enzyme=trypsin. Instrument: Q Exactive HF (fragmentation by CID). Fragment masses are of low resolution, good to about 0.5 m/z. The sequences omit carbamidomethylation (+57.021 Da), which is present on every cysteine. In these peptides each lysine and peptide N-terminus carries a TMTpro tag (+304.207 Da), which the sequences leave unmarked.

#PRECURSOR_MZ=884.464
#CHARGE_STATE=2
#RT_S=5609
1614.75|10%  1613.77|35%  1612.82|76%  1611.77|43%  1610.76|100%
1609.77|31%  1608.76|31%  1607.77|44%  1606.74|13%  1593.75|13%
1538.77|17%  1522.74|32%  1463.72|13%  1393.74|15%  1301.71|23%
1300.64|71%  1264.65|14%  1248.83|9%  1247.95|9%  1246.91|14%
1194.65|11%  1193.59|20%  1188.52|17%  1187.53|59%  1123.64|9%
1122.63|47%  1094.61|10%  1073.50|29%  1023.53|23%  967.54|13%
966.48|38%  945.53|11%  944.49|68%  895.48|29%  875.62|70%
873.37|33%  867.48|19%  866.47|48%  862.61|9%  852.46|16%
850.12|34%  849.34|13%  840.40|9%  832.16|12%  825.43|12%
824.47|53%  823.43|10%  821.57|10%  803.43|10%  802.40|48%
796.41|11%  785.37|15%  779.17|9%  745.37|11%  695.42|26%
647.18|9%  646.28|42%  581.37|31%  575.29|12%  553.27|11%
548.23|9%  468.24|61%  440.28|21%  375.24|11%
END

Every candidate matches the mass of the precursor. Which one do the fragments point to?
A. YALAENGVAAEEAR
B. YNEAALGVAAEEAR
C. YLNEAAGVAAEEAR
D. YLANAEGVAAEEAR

Select C (YLNEAAGVAAEEAR). Matched fragment ions of the b and y series: 16 for A, 15 for B, 23 for C and 17 for D.

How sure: very high
Labelled peaks: y3 375.24, a1 440.28, b1 468.24, a2 553.27, y5 575.29, b2 581.37, y6 646.28, y6 M+1 647.18, b3 695.42, y7 745.37, y8-NH3 785.37, a4 796.41, y8 802.40, y8 M+1 803.43, b4 824.47, b4 M+1 825.43, y9 873.37, precursor-H2O²⁺ 875.62, b5 895.48, y10 944.49, y10 M+1 945.53, b6 966.48, b6 M+1 967.54, b7 1023.53, y11 1073.50, a8 1094.61, b8 1122.63, b8 M+1 1123.64, y12 1187.53, y12 M+1 1188.52, b9 1193.59, b9 M+1 1194.65, b10 1264.65, y13 1300.64, y13 M+1 1301.71, b11 1393.74, b12 1522.74, b13 1593.75